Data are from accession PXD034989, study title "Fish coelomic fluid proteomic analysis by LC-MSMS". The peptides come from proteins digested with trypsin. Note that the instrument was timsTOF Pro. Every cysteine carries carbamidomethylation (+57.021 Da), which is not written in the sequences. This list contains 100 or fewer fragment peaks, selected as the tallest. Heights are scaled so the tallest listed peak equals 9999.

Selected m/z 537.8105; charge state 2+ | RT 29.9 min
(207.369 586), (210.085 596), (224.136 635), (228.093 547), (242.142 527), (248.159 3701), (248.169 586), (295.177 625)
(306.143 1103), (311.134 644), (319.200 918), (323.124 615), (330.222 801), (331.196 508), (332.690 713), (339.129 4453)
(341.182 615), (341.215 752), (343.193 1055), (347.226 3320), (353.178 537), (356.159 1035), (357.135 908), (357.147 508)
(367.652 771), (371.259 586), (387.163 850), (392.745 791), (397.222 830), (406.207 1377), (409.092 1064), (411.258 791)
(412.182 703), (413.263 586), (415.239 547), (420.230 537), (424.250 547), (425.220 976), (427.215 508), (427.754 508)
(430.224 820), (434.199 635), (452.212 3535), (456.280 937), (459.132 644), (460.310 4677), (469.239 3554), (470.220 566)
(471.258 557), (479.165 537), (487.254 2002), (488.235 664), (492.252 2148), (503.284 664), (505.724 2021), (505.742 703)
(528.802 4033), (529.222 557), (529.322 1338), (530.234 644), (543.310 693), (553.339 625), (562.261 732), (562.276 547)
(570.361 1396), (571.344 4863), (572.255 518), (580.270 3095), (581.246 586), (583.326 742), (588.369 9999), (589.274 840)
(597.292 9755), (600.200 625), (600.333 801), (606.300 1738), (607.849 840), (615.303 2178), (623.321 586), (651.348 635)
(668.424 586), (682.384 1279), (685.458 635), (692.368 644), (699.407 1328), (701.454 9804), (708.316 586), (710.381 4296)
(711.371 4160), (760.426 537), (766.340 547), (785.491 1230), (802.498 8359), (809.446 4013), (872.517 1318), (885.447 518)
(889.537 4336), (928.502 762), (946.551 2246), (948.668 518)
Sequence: QGSTLQLVTK - very high
PTMs: none
Theoretical neutral mass: 1073.6081 Da
Mass error: -1.5 ppm
Bond coverage: 9 of 9
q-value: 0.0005
Assignments: 248.16 is y2, 341.22 is int. QLV, 343.19 is int. TLQ, 347.23 is y3, 356.16 is b4-H2O, 357.14 is b4-NH3, 392.75 is y7-H2O++, 430.22 is int. STLQ, 456.28 is int. TLQL, 460.31 is y4, 469.24 is b5-H2O, 470.22 is b5-NH3, 487.25 is b5, 528.80 is parent-H2O++, 570.36 is y5-H2O, 571.34 is y5-NH3, 588.37 is y5, 597.29 is b6-H2O, 615.30 is b6, 701.45 is y6, 710.38 is b7-H2O, 711.37 is b7-NH3, 802.50 is y7, 809.45 is b8-H2O, 889.54 is y8, 928.50 is b9, 946.55 is y9